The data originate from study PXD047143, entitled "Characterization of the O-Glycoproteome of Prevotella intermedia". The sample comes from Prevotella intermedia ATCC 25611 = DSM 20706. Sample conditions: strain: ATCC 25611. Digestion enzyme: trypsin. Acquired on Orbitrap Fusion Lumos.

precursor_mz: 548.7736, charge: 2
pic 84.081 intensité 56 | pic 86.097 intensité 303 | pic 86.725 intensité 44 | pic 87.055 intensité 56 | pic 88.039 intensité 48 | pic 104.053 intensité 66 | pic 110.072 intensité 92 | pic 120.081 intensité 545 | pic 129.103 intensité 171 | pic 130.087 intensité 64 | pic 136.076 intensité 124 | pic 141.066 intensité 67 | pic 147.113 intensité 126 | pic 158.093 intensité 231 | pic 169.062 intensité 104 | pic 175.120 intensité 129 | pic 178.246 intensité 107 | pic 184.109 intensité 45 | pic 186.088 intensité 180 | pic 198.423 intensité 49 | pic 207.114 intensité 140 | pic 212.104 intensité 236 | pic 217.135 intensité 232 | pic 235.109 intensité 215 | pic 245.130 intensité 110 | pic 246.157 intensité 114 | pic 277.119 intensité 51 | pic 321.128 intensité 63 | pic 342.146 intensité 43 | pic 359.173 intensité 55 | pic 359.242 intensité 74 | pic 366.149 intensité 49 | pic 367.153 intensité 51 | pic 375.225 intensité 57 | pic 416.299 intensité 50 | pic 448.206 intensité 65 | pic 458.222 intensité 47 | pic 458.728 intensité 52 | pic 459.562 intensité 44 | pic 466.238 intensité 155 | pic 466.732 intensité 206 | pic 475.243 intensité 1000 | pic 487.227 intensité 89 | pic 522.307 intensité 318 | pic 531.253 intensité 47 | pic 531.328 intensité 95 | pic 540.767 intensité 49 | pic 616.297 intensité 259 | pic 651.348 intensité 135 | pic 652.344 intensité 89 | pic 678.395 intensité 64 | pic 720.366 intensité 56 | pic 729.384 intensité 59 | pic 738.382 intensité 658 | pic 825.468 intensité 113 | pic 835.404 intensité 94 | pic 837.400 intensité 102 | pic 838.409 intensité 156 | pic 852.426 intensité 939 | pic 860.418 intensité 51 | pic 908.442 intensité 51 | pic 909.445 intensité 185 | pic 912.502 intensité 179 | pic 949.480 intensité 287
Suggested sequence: FPNSEYIAR
Estimated confidence: high
PTMs: none | Error: -2.1 ppm | Matched intensity: 63% | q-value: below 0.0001 | Precursor neutral mass: 1095.533 Da
Annotation:
86.097 → Imm-L/I
87.055 → Imm-N
120.081 → Imm-F
136.076 → Imm-Y
158.093 → y1-NH3
175.120 → y1
184.109 → int(PN-CO)
212.104 → int(PN)
217.135 → a2
245.130 → b2
246.157 → y2
342.146 → b3-NH3
359.173 → b3
359.242 → y3
466.238 → y8-H2O++
466.732 → y8-NH3++
475.243 → y8++
522.307 → y4
651.348 → y5
720.366 → y6-H2O
738.382 → y6
835.404 → y7-NH3
852.426 → y7
949.480 → y8
Looks chimeric with: AYMIPADGEK, charge 2, m/z 547.76; its peaks: y1 147.113, b2 235.109, b3 366.149, y4 448.206, y6 616.297, y7 729.384, y8 860.418